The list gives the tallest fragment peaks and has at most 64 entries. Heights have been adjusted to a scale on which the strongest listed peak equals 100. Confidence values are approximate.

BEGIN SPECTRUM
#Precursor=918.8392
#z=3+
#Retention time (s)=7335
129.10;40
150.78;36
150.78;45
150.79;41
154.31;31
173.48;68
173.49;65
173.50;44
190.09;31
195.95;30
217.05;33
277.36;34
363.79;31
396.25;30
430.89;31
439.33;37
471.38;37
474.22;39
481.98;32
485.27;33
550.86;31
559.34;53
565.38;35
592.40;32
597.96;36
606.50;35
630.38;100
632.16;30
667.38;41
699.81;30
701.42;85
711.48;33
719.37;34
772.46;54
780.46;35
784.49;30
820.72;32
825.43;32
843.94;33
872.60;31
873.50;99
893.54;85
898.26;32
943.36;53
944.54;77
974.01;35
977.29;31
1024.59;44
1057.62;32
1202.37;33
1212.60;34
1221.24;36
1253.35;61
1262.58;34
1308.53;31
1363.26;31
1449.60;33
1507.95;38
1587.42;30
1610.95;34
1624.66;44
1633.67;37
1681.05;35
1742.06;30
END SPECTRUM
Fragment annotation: 559.34 is y5, 630.38 is y6, 701.42 is y7, 772.46 is y8, 873.50 is y9, 944.54 is y10, 1057.62 is y11, 667.38 is b7, 780.46 is b8, 893.54 is b9, 1024.59 is b10, 129.10 is y1-H2O, 719.37 is b15-H2O^2
Peptide: AGVKPDVILMGTGSELELATAAAGILEK - high
Cleavages seen: 11 of 27
Taxon: Chlamydomonas reinhardtii
Order taken from the database: A1-V7, G11-E17, G24-K28

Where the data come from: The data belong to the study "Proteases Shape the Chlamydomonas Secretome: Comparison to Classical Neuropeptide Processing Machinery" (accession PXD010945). Sample source (organism): Chlamydomonas reinhardtii. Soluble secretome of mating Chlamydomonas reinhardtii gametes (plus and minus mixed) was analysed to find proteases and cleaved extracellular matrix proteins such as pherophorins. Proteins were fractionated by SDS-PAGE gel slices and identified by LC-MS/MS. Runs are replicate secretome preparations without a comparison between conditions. Experimental condition: material: soluble secretome of mating gametes; extract: SDS-PAGE gel slice, tryptic digest. Protease for the digest: trypsin. Which instrument? Orbitrap Fusion.